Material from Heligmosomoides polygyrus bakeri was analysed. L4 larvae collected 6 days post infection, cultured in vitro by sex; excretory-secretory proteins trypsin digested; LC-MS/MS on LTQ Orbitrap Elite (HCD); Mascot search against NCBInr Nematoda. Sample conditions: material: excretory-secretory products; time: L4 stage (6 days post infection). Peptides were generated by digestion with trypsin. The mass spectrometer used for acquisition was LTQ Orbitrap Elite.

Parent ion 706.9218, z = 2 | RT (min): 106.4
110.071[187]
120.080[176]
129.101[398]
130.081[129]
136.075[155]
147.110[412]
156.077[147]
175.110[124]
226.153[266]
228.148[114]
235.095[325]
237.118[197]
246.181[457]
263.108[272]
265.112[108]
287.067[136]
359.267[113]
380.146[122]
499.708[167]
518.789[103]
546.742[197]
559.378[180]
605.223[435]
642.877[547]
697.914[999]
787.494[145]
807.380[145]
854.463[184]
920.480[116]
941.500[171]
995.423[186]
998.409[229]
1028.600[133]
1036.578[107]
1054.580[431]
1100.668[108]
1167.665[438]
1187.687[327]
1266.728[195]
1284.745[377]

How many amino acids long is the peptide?
Peptide length = 13 residues.

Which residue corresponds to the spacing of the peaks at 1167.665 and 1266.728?
The two peaks differ by 99.063; this matches valine (V), residue mass 99.068.

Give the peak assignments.
129.10 -> y1-H2O, 147.11 -> y1, 226.15 -> b2, 246.18 -> y2, 359.27 -> y3, 518.79 -> b10-H2O^2+, 559.38 -> y5, 642.88 -> y12^2+, 697.91 -> prec-H2O^2+, 787.49 -> y7, 854.46 -> b8, 941.50 -> b9, 1036.58 -> b10-H2O, 1054.58 -> b10, 1100.67 -> y10, 1167.67 -> b11, 1187.69 -> y11, 1266.73 -> b12, 1284.75 -> y12

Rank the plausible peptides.
* KPSAELLDSLIVK	secure

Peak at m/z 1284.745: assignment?
The identity of the m/z 1284.745 peak is y12: the last 12 residues (PSAELLDSLIVK), charge 1+.